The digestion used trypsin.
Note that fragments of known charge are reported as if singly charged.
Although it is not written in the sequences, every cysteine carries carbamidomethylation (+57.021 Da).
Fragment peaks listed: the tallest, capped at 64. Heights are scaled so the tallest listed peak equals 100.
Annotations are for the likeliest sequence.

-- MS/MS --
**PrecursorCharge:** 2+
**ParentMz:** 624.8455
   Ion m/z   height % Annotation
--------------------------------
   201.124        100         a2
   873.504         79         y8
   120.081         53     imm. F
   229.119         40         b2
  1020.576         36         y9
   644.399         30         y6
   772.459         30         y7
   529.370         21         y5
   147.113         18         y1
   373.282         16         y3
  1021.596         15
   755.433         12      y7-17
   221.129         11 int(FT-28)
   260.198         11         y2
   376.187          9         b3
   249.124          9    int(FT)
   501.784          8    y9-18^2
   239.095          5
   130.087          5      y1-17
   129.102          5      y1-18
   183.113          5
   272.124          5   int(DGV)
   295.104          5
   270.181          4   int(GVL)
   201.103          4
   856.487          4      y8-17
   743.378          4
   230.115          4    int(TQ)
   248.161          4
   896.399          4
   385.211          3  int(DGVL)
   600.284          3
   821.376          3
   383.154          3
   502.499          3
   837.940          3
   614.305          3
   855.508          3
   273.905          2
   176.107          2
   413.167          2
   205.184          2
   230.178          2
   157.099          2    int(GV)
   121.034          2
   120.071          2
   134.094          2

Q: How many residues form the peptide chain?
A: Number of residues: 11.

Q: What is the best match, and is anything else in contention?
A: DLFTQDGVLLK
Confidence: 0.99

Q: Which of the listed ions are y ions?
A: y1, y2, y3, y5, y6, y7, y8 and y9.

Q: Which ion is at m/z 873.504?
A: Identity of m/z 873.504: y8 - the last 8 residues (TQDGVLLK), charge 1+.

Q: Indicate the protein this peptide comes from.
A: TBC1 domain family member 15 (LOC118265313, A0A9R0E9U1, Spodoptera frugiperda), residues 16 to 26; number of other genes with the same peptide: 1.

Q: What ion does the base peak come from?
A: What appears at m/z 201.124 is a2, namely the first 2 residues (DL), charge 1+, minus CO.